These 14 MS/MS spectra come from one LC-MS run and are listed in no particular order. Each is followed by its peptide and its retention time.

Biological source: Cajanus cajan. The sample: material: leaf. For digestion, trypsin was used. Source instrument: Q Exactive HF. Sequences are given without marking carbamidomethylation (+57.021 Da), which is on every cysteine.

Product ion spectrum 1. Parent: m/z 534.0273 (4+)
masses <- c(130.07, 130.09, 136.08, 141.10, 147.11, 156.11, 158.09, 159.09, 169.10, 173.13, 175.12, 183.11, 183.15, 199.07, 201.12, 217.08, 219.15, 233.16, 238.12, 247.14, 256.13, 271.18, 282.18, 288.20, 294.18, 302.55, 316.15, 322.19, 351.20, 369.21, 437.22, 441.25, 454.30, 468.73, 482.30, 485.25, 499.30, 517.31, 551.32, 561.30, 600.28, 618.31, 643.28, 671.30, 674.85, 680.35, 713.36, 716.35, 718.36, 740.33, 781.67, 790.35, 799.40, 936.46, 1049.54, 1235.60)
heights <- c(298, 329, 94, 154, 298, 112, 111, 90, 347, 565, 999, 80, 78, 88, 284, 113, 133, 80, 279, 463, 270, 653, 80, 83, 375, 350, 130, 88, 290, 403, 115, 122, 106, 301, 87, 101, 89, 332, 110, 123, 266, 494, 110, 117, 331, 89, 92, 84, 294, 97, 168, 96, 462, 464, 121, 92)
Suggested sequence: LPASLSESLDALHKDDFFK
Conf.: very high
Annotation:
| m/z | ion |
|---|---|
| 130.09 | y1-NH3 |
| 147.11 | y1 |
| 183.15 | a2 |
| 238.12 | internal PAS-H2O |
| 256.13 | internal PAS |
| 282.18 | b3 |
| 294.18 | y2 |
| 316.15 | internal SLD |
| 322.19 | internal ALH |
| 351.20 | b4-H2O |
| 369.21 | b4 |
| 437.22 | internal DALH |
| 441.25 | y3 |
| 454.30 | a5 |
| 468.73 | y7 2+ |
| 482.30 | b5 |
| 551.32 | b6-H2O |
| 618.31 | y10 2+ |
| 671.30 | y5 |
| 674.85 | y11 2+ |
| 718.36 | y12 2+ |
| 799.40 | y6 |
| 936.46 | y7 |
| 1049.54 | y8 |
| 1235.60 | y10 |
Elution time: 90.0 minutes

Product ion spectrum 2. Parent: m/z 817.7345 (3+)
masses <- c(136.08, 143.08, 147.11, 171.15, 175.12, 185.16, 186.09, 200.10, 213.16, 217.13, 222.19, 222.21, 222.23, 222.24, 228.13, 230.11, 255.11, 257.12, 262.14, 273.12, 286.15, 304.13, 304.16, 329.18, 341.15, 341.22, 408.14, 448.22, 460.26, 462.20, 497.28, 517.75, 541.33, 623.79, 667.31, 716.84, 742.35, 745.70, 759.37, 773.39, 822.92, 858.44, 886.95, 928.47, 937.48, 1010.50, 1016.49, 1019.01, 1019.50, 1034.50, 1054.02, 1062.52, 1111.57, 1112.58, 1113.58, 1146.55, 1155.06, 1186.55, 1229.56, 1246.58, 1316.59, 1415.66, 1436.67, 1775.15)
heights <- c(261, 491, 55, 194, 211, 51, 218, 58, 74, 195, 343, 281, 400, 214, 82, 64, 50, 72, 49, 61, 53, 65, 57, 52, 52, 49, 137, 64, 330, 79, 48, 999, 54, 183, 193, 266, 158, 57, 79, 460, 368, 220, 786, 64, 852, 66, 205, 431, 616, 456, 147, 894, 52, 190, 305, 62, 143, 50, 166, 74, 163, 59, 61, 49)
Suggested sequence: AAGQSYTGAVLVSPDGAFPSDRER
Conf.: very high
Annotation:
| m/z | ion |
|---|---|
| 136.08 | Y immonium |
| 143.08 | b2 |
| 175.12 | y1 |
| 185.16 | internal VL-CO |
| 186.09 | internal GQ |
| 200.10 | b3 |
| 213.16 | internal VL |
| 228.13 | internal GAV |
| 230.11 | internal TGA |
| 255.11 | internal GQS-H2O |
| 257.12 | internal AGQ |
| 273.12 | internal GQS |
| 286.15 | y2-H2O |
| 304.16 | y2 |
| 329.18 | internal TGAV |
| 341.15 | internal PDGA |
| 341.22 | internal GAVL |
| 460.26 | y3 |
| 517.75 | y9 2+ |
| 623.79 | y11 2+ |
| 667.31 | y12 2+ |
| 716.84 | y13 2+ |
| 742.35 | y6-NH3 |
| 759.37 | y6 |
| 773.39 | y14 2+ |
| 822.92 | y15 2+ |
| 858.44 | y16 2+ |
| 886.95 | y17 2+ |
| 928.47 | y18-H2O 2+ |
| 937.48 | y18 2+ |
| 1010.50 | y19-NH3 2+ |
| 1016.49 | y9-H2O |
| 1019.01 | y19 2+ |
| 1019.50 | y19 2+ isotope |
| 1034.50 | y9 |
| 1054.02 | y20-NH3 2+ |
| 1062.52 | y20 2+ |
| 1146.55 | y22-NH3 2+ |
| 1155.06 | y22 2+ |
| 1229.56 | y11-NH3 |
| 1246.58 | y11 |
| 1316.59 | y12-NH3 |
| 1415.66 | y13-NH3 |
Elution time: 69.0 minutes

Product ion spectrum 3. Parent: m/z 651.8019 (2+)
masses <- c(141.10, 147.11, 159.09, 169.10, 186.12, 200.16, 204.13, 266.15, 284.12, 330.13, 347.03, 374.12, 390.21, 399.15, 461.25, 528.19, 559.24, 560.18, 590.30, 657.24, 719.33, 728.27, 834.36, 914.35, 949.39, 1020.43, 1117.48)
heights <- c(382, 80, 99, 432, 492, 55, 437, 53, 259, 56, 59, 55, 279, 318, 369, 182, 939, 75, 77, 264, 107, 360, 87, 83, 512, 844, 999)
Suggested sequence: GKPADDEEAWGK
Conf.: very high
Annotation:
| m/z | ion |
|---|---|
| 147.11 | y1 |
| 159.09 | W immonium |
| 169.10 | b2-NH3 |
| 186.12 | b2 |
| 204.13 | y2 |
| 266.15 | b3-NH3 |
| 284.12 | b6-NH3 2+ |
| 330.13 | internal EEA |
| 374.12 | internal DEE |
| 390.21 | y3 |
| 399.15 | internal PADD |
| 461.25 | y4 |
| 528.19 | internal PADDE |
| 559.24 | y10 2+ |
| 590.30 | y5 |
| 657.24 | internal PADDEE |
| 719.33 | y6 |
| 834.36 | y7 |
| 949.39 | y8 |
| 1020.43 | y9 |
| 1117.48 | y10 |
Elution time: 29.6 minutes

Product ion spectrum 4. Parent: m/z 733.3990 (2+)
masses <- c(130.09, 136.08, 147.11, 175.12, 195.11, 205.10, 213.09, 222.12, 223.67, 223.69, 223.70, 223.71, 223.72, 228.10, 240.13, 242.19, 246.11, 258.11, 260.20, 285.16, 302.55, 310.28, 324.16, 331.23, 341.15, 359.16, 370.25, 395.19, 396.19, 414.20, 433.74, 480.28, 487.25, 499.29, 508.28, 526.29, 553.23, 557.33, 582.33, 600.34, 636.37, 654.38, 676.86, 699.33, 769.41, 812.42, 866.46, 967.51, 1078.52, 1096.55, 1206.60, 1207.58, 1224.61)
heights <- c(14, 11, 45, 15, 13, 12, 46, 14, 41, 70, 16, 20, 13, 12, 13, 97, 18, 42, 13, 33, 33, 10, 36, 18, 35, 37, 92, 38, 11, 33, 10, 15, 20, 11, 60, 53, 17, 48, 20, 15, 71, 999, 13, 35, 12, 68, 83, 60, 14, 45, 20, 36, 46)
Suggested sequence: LKQETPDPPEALK
Conf.: very high
Annotation:
| m/z | ion |
|---|---|
| 130.09 | y1-NH3 |
| 147.11 | y1 |
| 195.11 | internal PP |
| 213.09 | internal PD |
| 242.19 | b2 |
| 258.11 | internal QE |
| 260.20 | y2 |
| 324.16 | internal PPE |
| 331.23 | y3 |
| 341.15 | internal QET-H2O |
| 359.16 | internal QET |
| 370.25 | b3 |
| 395.19 | internal PPEA |
| 433.74 | y8 2+ |
| 487.25 | internal KQET |
| 499.29 | b4 |
| 508.28 | internal PPEAL |
| 557.33 | y5 |
| 582.33 | b5-H2O |
| 600.34 | b5 |
| 636.37 | y6-H2O |
| 654.38 | y6 |
| 676.86 | y12 2+ |
| 769.41 | y7 |
| 812.42 | b7 |
| 866.46 | y8 |
| 967.51 | y9 |
| 1096.55 | y10 |
| 1206.60 | b11 |
| 1207.58 | y11-NH3 |
| 1224.61 | y11 |
Elution time: 41.8 minutes

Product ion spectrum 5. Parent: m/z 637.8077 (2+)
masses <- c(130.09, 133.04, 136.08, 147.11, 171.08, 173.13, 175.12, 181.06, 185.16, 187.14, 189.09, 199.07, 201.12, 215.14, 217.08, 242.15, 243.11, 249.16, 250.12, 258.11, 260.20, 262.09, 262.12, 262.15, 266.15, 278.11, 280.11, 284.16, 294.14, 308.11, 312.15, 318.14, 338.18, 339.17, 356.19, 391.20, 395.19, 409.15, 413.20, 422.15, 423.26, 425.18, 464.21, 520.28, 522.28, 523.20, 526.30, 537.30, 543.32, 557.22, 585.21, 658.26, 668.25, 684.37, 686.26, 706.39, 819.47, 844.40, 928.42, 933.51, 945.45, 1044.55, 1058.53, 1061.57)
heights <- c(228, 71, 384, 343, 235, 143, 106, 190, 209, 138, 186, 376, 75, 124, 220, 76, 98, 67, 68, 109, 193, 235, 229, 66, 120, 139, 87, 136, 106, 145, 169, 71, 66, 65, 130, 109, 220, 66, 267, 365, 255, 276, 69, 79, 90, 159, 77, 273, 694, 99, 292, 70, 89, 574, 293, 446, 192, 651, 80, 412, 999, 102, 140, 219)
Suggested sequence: ESITCFNYIK
Conf.: very high
Annotation:
| m/z | ion |
|---|---|
| 130.09 | y1-NH3 |
| 133.04 | C(cam) immonium |
| 136.08 | Y immonium |
| 147.11 | y1 |
| 173.13 | internal SI-CO |
| 187.14 | internal IT-CO |
| 189.09 | a2 |
| 199.07 | b2-H2O |
| 201.12 | internal SI |
| 215.14 | internal IT |
| 217.08 | b2 |
| 250.12 | internal NY-CO |
| 260.20 | y2 |
| 262.09 | internal TC |
| 262.12 | internal FN |
| 278.11 | internal NY |
| 280.11 | internal CF-CO |
| 308.11 | internal CF |
| 312.15 | b3-H2O |
| 391.20 | internal NYI |
| 409.15 | internal TCF |
| 413.20 | b4-H2O |
| 422.15 | internal CFN |
| 423.26 | y3 |
| 425.18 | internal FNY |
| 520.28 | y4-NH3 |
| 523.20 | internal TCFN |
| 537.30 | y4 |
| 585.21 | internal CFNY |
| 684.37 | y5 |
| 844.40 | y6 |
| 928.42 | y7-NH3 |
| 945.45 | y7 |
| 1058.53 | y8 |
Likely interfering peptide: VIQNLYPALSR [z=2] - y1 175.12, y2 262.15, y5 543.32, y6 706.39, y7 819.47, y8 933.51, y9 1061.57
Elution time: 68.0 minutes

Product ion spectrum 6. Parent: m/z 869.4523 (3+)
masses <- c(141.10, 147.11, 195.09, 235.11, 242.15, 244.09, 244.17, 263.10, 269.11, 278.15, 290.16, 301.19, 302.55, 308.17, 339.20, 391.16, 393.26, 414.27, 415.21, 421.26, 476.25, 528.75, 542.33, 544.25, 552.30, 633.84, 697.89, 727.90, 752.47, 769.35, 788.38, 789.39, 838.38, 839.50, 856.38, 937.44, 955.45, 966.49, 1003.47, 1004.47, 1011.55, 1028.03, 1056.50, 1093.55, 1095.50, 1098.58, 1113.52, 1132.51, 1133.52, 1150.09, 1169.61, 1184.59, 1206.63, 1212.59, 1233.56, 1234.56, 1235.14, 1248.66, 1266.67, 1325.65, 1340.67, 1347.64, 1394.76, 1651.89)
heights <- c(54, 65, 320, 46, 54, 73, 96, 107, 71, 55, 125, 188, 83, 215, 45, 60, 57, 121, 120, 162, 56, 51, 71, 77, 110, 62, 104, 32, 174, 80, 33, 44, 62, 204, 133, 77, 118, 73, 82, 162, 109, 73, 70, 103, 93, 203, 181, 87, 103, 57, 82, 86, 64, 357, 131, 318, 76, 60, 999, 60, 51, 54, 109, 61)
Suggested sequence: HGLIMGCSVTGVKPASGDSPLQLGPK
Conf.: very high
Annotation:
| m/z | ion |
|---|---|
| 147.11 | y1 |
| 195.09 | b2 |
| 242.15 | internal LQ |
| 244.17 | y2 |
| 290.16 | b3-H2O |
| 301.19 | y3 |
| 308.17 | b3 |
| 339.20 | internal PLQ |
| 393.26 | a4 |
| 414.27 | y4 |
| 421.26 | b4 |
| 528.75 | b10 2+ |
| 542.33 | y5 |
| 552.30 | b5 |
| 633.84 | y13 2+ |
| 697.89 | y14 2+ |
| 752.47 | y7 |
| 769.35 | b7 |
| 838.38 | b8-H2O |
| 839.50 | y8 |
| 856.38 | b8 |
| 937.44 | b9-H2O |
| 955.45 | b9 |
| 1011.55 | y10 |
| 1028.03 | y21 2+ |
| 1056.50 | b10 |
| 1093.55 | y22 2+ |
| 1095.50 | b11-H2O |
| 1098.58 | y11 |
| 1113.52 | b11 |
| 1150.09 | y23 2+ |
| 1169.61 | y12 |
| 1184.59 | a12 |
| 1206.63 | y24 2+ |
| 1212.59 | b12 |
| 1235.14 | y25 2+ |
| 1248.66 | y13-H2O |
| 1266.67 | y13 |
| 1340.67 | b13 |
| 1394.76 | y14 |
| 1651.89 | y17 |
Elution time: 71.4 minutes

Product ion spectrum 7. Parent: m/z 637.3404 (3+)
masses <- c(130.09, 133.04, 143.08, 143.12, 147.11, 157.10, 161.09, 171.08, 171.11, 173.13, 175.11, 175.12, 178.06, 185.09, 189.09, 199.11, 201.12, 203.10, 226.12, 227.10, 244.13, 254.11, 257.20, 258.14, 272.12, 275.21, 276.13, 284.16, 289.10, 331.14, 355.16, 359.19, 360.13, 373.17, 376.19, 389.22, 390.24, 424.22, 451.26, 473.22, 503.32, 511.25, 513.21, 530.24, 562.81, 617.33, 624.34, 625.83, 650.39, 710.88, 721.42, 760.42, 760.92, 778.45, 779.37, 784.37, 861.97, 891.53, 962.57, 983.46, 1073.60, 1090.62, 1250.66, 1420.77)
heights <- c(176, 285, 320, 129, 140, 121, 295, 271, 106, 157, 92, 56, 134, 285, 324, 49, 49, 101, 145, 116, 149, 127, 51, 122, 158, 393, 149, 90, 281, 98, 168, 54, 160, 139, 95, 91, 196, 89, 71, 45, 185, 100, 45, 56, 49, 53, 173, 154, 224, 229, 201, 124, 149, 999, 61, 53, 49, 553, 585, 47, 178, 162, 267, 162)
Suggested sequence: STTTVGLCQALGAFLDKK
Conf.: very high
Annotation:
| m/z | ion |
|---|---|
| 130.09 | y1-NH3 |
| 133.04 | C(cam) immonium |
| 143.12 | internal GL-CO |
| 147.11 | y1 |
| 157.10 | internal VG |
| 161.09 | a2 |
| 171.08 | b2-H2O |
| 171.11 | internal GL |
| 173.13 | internal TV-CO |
| 175.11 | internal TT-CO |
| 185.09 | internal TT-H2O |
| 189.09 | b2 |
| 201.12 | internal TV |
| 203.10 | internal TT |
| 244.13 | internal DK |
| 257.20 | y2-H2O |
| 258.14 | internal TVG |
| 272.12 | b3-H2O |
| 275.21 | y2 |
| 276.13 | internal GAF |
| 289.10 | internal CQ |
| 331.14 | internal GLC |
| 359.19 | internal TTVG |
| 360.13 | internal CQA |
| 373.17 | b4-H2O |
| 376.19 | internal FLD |
| 389.22 | internal LGAF |
| 390.24 | y3 |
| 473.22 | internal LCQA |
| 503.32 | y4 |
| 625.83 | y11 2+ |
| 650.39 | y5 |
| 710.88 | y13 2+ |
| 721.42 | y6 |
| 760.42 | y14 2+ |
| 760.92 | y14 2+ isotope |
| 778.45 | y7 |
| 891.53 | y8 |
| 962.57 | y9 |
| 1073.60 | y10-NH3 |
| 1090.62 | y10 |
| 1250.66 | y11 |
| 1420.77 | y13 |
Elution time: 98.5 minutes

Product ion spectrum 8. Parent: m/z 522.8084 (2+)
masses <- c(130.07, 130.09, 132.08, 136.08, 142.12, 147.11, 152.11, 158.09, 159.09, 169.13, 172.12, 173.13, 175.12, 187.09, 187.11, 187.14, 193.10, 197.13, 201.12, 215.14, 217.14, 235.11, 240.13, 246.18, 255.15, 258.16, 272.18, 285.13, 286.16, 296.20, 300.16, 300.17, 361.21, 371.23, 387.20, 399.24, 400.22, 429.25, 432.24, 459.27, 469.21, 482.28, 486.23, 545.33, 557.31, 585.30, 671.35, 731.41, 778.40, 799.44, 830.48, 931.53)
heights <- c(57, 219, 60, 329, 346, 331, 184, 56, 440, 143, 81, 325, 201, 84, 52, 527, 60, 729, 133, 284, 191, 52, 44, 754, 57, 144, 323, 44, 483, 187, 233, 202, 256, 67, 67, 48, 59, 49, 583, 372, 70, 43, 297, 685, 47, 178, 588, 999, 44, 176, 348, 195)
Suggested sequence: LTVWIADVK
Conf.: very high
Annotation:
| m/z | ion |
|---|---|
| 130.09 | y1-NH3 |
| 147.11 | y1 |
| 159.09 | W immonium |
| 173.13 | internal TV-CO |
| 187.14 | a2 |
| 197.13 | b2-H2O |
| 201.12 | internal TV |
| 215.14 | b2 |
| 246.18 | y2 |
| 258.16 | internal VW-CO |
| 272.18 | internal WI-CO |
| 286.16 | internal VW |
| 296.20 | b3-H2O |
| 300.16 | internal IAD |
| 300.17 | internal WI |
| 361.21 | y3 |
| 387.20 | internal TVW |
| 399.24 | internal VWI |
| 432.24 | y4 |
| 482.28 | b4-H2O |
| 486.23 | internal WIAD |
| 545.33 | y5 |
| 731.41 | y6 |
| 799.44 | b7 |
| 830.48 | y7 |
| 931.53 | y8 |
Elution time: 80.8 minutes

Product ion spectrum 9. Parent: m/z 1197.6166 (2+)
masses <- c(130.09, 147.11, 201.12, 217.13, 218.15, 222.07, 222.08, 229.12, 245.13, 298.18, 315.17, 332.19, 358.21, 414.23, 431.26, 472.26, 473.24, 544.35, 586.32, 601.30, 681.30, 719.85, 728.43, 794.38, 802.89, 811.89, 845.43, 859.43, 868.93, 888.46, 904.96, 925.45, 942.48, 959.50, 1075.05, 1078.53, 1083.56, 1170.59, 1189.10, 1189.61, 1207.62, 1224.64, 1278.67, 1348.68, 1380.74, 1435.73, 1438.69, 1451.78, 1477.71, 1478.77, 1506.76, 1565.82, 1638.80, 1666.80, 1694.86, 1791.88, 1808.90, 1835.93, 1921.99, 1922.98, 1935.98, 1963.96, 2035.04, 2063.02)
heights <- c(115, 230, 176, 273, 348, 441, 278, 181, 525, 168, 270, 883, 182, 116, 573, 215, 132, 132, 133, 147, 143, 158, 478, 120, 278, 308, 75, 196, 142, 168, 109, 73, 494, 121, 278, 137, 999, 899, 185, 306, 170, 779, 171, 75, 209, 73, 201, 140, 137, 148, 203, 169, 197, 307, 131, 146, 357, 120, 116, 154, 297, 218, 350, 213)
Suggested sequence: VEPFLNENARPPAACPSIVNAK
Conf.: very high
Annotation:
| m/z | ion |
|---|---|
| 130.09 | y1-NH3 |
| 147.11 | y1 |
| 201.12 | a2 |
| 217.13 | internal PF-CO |
| 218.15 | y2 |
| 229.12 | b2 |
| 245.13 | internal PF |
| 298.18 | a3 |
| 315.17 | y3-NH3 |
| 332.19 | y3 |
| 358.21 | internal PFL |
| 414.23 | y4-NH3 |
| 431.26 | y4 |
| 472.26 | internal PFLN |
| 473.24 | b4 |
| 544.35 | y5 |
| 586.32 | b5 |
| 601.30 | internal PFLNE |
| 728.43 | y7 |
| 888.46 | y8 |
| 904.96 | y17 2+ |
| 959.50 | y9 |
| 1075.05 | y20-NH3 2+ |
| 1083.56 | y20 2+ |
| 1170.59 | b10 |
| 1189.10 | p-NH3 2+ |
| 1189.61 | p-NH3 2+ isotope |
| 1207.62 | y12-NH3 |
| 1224.64 | y12 |
| 1380.74 | y13 |
| 1435.73 | b13 |
| 1451.78 | y14 |
| 1478.77 | a14 |
| 1506.76 | b14 |
| 1565.82 | y15 |
| 1638.80 | a15 |
| 1666.80 | b15 |
| 1694.86 | y16 |
| 1791.88 | y17-NH3 |
| 1808.90 | y17 |
| 1921.99 | y18 |
| 1922.98 | y18 isotope |
| 1935.98 | a18 |
| 1963.96 | b18 |
| 2035.04 | a19 |
| 2063.02 | b19 |
Elution time: 68.9 minutes

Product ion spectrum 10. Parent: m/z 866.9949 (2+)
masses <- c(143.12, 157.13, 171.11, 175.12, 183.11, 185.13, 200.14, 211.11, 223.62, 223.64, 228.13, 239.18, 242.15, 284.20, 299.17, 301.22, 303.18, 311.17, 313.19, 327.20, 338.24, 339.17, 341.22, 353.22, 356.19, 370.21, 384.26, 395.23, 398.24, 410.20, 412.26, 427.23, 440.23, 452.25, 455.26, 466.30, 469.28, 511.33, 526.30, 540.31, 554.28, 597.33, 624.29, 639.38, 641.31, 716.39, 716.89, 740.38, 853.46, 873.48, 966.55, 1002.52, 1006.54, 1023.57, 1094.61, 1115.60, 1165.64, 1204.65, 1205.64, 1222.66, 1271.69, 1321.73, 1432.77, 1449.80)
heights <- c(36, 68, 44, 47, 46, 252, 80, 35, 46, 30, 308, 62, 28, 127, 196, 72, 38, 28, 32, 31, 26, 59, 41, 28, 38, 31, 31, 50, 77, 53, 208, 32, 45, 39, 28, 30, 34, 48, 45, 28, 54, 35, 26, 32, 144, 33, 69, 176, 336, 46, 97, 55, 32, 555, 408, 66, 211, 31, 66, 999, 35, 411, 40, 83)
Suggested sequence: IAVQVGAAGIIVSNHGAR
Conf.: very high
Annotation:
| m/z | ion |
|---|---|
| 143.12 | internal AV-CO |
| 157.13 | a2 |
| 171.11 | internal AV |
| 175.12 | y1 |
| 185.13 | b2 |
| 200.14 | internal VQ-CO |
| 228.13 | internal VQ |
| 242.15 | internal AGI |
| 284.20 | b3 |
| 299.17 | internal AVQ |
| 303.18 | y3 |
| 313.19 | internal AAGI |
| 327.20 | internal VQV |
| 356.19 | internal QVGA |
| 384.26 | a4 |
| 395.23 | b4-NH3 |
| 398.24 | internal AVQV |
| 412.26 | b4 |
| 440.23 | y4 |
| 511.33 | b5 |
| 554.28 | y5 |
| 624.29 | y6-NH3 |
| 639.38 | b7 |
| 641.31 | y6 |
| 716.39 | y15-H2O 2+ |
| 716.89 | y15-NH3 2+ |
| 740.38 | y7 |
| 853.46 | y8 |
| 966.55 | y9 |
| 1006.54 | y10-NH3 |
| 1023.57 | y10 |
| 1094.61 | y11 |
| 1165.64 | y12 |
| 1204.65 | y13-H2O |
| 1205.64 | y13-NH3 |
| 1222.66 | y13 |
| 1321.73 | y14 |
| 1432.77 | y15-NH3 |
| 1449.80 | y15 |
Elution time: 69.0 minutes

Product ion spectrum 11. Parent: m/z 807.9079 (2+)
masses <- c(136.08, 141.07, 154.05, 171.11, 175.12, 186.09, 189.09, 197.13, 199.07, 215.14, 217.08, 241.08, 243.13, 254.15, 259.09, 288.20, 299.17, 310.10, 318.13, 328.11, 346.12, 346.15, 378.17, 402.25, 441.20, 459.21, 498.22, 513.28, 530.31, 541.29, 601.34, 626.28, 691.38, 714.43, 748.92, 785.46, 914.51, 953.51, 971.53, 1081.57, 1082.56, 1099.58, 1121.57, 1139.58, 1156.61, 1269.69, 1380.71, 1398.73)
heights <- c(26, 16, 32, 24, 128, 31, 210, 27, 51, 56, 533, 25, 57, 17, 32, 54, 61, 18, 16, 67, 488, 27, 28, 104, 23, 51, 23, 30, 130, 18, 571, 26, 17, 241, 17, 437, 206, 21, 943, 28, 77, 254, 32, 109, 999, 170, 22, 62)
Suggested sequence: SEELGQGEAIAQNLR
Conf.: very high
Annotation:
| m/z | ion |
|---|---|
| 171.11 | internal LG |
| 175.12 | y1 |
| 186.09 | internal GQ |
| 189.09 | a2 |
| 199.07 | b2-H2O |
| 215.14 | internal EL-CO |
| 217.08 | b2 |
| 241.08 | internal EE-H2O |
| 243.13 | internal EL |
| 259.09 | internal EE |
| 288.20 | y2 |
| 299.17 | internal LGQ |
| 318.13 | a3 |
| 328.11 | b3-H2O |
| 346.12 | b3 |
| 402.25 | y3 |
| 441.20 | b4-H2O |
| 459.21 | b4 |
| 498.22 | b5-H2O |
| 513.28 | y4-NH3 |
| 530.31 | y4 |
| 541.29 | y10-H2O 2+ |
| 601.34 | y5 |
| 626.28 | b6-H2O |
| 714.43 | y6 |
| 785.46 | y7 |
| 914.51 | y8 |
| 953.51 | y9-H2O |
| 971.53 | y9 |
| 1081.57 | y10-H2O |
| 1082.56 | y10-NH3 |
| 1099.58 | y10 |
| 1139.58 | y11-NH3 |
| 1156.61 | y11 |
| 1269.69 | y12 |
| 1380.71 | y13-H2O |
| 1398.73 | y13 |
Elution time: 61.2 minutes

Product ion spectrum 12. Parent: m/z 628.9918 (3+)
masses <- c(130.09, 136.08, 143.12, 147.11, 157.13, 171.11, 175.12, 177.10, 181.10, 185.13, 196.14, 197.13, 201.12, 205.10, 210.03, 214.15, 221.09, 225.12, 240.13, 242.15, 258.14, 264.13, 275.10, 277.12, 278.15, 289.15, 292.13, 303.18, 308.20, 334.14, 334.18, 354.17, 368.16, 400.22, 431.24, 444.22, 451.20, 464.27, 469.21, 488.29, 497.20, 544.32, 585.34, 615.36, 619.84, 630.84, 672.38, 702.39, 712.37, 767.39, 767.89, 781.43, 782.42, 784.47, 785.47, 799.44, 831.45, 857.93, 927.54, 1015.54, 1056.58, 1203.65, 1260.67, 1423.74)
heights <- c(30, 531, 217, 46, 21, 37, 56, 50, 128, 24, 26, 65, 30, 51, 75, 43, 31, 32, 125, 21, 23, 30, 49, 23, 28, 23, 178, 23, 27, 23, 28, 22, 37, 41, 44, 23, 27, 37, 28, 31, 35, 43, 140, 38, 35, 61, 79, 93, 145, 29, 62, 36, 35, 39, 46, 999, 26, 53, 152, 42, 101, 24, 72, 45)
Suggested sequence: GIYQYGFEKPSAIQQR
Conf.: very high
Annotation:
| m/z | ion |
|---|---|
| 136.08 | Y immonium |
| 143.12 | a2 |
| 157.13 | internal AI-CO |
| 171.11 | b2 |
| 175.12 | y1 |
| 177.10 | internal GF-CO |
| 185.13 | internal AI |
| 205.10 | internal GF |
| 214.15 | internal IQ-CO |
| 221.09 | internal YG |
| 240.13 | internal EK-H2O |
| 242.15 | internal IQ |
| 258.14 | internal EK |
| 264.13 | internal YQ-CO |
| 277.12 | internal FE |
| 292.13 | internal YQ |
| 303.18 | y2 |
| 334.14 | internal GFE |
| 334.18 | b3 |
| 368.16 | internal YGF |
| 400.22 | y7 2+ |
| 431.24 | y3 |
| 444.22 | b4-H2O |
| 464.27 | y8 2+ |
| 497.20 | internal YGFE |
| 544.32 | y4 |
| 615.36 | y5 |
| 630.84 | y11 2+ |
| 702.39 | y6 |
| 712.37 | y12 2+ |
| 767.39 | y13-H2O 2+ |
| 767.89 | y13-NH3 2+ |
| 781.43 | y7-H2O |
| 782.42 | y7-NH3 |
| 799.44 | y7 |
| 857.93 | y14 2+ |
| 927.54 | y8 |
| 1056.58 | y9 |
| 1203.65 | y10 |
| 1260.67 | y11 |
| 1423.74 | y12 |
Elution time: 60.3 minutes

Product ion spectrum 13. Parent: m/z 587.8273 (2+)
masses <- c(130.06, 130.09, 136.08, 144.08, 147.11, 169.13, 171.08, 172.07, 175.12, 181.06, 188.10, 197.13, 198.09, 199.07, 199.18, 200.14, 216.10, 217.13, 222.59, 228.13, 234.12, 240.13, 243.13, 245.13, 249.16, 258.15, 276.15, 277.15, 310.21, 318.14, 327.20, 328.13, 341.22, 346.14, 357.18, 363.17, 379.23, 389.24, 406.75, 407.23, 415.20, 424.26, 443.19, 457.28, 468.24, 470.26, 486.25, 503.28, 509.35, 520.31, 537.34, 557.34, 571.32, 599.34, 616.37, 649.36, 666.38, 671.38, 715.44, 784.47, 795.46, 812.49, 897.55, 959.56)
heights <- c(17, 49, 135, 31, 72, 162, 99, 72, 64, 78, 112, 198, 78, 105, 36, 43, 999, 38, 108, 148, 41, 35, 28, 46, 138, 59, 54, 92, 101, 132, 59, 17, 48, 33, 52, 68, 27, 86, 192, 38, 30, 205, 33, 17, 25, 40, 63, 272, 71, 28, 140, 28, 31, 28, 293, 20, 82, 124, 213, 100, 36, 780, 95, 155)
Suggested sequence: TNFPVINLEK
Conf.: very high
Annotation:
| m/z | ion |
|---|---|
| 130.09 | y1-NH3 |
| 147.11 | y1 |
| 169.13 | internal PV-CO |
| 188.10 | a2 |
| 197.13 | internal PV |
| 198.09 | b2-H2O |
| 199.07 | b2-NH3 |
| 200.14 | internal IN-CO |
| 216.10 | b2 |
| 217.13 | internal FP-CO |
| 228.13 | internal IN |
| 243.13 | internal LE |
| 245.13 | internal FP |
| 258.15 | y2-H2O |
| 276.15 | y2 |
| 310.21 | internal PVI |
| 327.20 | internal VIN |
| 341.22 | internal INL |
| 346.14 | b3-NH3 |
| 357.18 | internal NLE |
| 363.17 | b3 |
| 389.24 | y3 |
| 406.75 | y7 2+ |
| 424.26 | internal PVIN |
| 443.19 | b4-NH3 |
| 457.28 | internal FPVI |
| 470.26 | internal INLE |
| 486.25 | y4-NH3 |
| 503.28 | y4 |
| 537.34 | internal PVINL |
| 599.34 | y5-NH3 |
| 616.37 | y5 |
| 666.38 | internal PVINLE |
| 715.44 | y6 |
| 795.46 | y7-NH3 |
| 812.49 | y7 |
| 959.56 | y8 |
Elution time: 75.2 minutes

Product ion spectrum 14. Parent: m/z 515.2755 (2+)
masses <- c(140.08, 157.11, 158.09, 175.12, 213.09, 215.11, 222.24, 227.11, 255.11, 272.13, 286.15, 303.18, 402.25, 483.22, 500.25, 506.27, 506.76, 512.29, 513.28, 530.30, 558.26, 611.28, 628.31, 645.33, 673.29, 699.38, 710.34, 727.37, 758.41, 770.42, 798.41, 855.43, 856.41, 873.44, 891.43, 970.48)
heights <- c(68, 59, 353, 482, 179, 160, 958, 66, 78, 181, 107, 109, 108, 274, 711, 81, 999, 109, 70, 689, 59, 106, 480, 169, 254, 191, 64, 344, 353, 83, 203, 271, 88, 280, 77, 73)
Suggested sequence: RDLDQVAGR
Conf.: very high
Annotation:
| m/z | ion |
|---|---|
| 157.11 | y1-H2O |
| 158.09 | y1-NH3 |
| 175.12 | y1 |
| 215.11 | y2-NH3 |
| 255.11 | b2-NH3 |
| 272.13 | b2 |
| 286.15 | y3-NH3 |
| 303.18 | y3 |
| 402.25 | y4 |
| 483.22 | b4-NH3 |
| 500.25 | b4 |
| 506.27 | p-H2O 2+ |
| 506.76 | p-NH3 2+ |
| 513.28 | y5-NH3 |
| 530.30 | y5 |
| 611.28 | b5-NH3 |
| 628.31 | b5 |
| 645.33 | y6 |
| 699.38 | a6 |
| 710.34 | b6-NH3 |
| 727.37 | b6 |
| 758.41 | y7 |
| 770.42 | a7 |
| 798.41 | b7 |
| 855.43 | b8 |
| 856.41 | y8-NH3 |
| 873.44 | y8 |
Elution time: 26.4 minutes